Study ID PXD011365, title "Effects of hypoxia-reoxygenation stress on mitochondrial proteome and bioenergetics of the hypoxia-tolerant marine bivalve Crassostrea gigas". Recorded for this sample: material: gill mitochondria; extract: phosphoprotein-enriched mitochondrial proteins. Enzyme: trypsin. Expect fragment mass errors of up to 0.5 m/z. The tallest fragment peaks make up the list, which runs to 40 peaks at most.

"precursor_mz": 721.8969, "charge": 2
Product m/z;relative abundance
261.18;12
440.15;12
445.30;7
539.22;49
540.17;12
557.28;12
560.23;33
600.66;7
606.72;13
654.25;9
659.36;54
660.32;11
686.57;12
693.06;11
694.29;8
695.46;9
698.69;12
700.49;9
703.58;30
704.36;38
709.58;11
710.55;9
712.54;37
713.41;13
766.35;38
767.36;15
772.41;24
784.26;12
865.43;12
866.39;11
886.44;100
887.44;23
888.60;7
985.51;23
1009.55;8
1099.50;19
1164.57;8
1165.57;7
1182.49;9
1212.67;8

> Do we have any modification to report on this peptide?
Nope.

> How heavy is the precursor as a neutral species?
With 1.00728 as the proton mass, (m/z − 1.00728) × 2 = 1441.779 Da.

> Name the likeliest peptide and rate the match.
ETLNVNIVDAINK (firm)

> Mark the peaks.
261.18 (y2), 445.30 (y4), 560.23 (y5), 659.36 (y6), 772.41 (y7), 886.44 (y8), 985.51 (y9), 1099.50 (y10), 1212.67 (y11), 606.72 (y11²⁺), 557.28 (b5), 784.26 (b7), 1182.49 (b11), 440.15 (b4-H2O), 539.22 (b5-H2O), 654.25 (b6-NH3), 766.35 (b7-H2O), 865.43 (b8-H2O), 1164.57 (b11-H2O), 712.54 (p-H2O²⁺), 660.32 (y6 13C), 887.44 (y8 13C)

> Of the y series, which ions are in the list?
y2, y4, y5, y6, y7, y8, y9, y10 and y11.